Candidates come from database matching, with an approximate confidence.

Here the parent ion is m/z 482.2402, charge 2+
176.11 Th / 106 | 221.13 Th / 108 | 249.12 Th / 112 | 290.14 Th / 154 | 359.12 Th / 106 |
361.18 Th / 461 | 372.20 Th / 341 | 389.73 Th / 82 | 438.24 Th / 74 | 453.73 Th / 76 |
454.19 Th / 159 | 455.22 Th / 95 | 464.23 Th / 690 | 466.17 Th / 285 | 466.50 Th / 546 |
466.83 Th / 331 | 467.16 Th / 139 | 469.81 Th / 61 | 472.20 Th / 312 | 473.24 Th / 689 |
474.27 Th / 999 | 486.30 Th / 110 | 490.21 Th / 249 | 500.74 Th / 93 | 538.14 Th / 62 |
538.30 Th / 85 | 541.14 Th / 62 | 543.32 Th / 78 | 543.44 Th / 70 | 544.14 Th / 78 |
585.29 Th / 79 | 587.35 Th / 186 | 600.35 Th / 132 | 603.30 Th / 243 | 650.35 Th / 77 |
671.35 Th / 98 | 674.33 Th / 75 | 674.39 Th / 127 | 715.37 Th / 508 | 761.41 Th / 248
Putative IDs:
1. DSSSILADR | 99%
PTMs: none | Formula: C38H66N12O17 | Calculated monoisotopic mass: 962.4669 Da | Precursor error: -1.1 ppm | Matched intensity: 48%
Ion assignments: 290.14 [y(2)+], 359.12 [b(4)-H2O+], 361.18 [y(3)+], 372.20 [y(7)-H2O++], 472.20 [b(5)-H2O+], 473.24 [prec-H2O++], 474.27 [y(4)+], 490.21 [b(5)+], 585.29 [b(6)-H2O+], 587.35 [y(5)+], 603.30 [b(6)+], 674.33 [b(7)+], 761.41 [y(7)+]

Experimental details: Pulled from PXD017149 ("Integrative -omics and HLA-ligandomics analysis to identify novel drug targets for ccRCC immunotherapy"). This sample is of Homo sapiens origin. The sample: material: tumor tissue; clinical group: clear cell renal cell carcinoma; extract: HLA class I peptides (W6/32 immunoprecipitation). The peptides went into the measurement without being digested by a protease. Run on LTQ Orbitrap, fragmented with CID.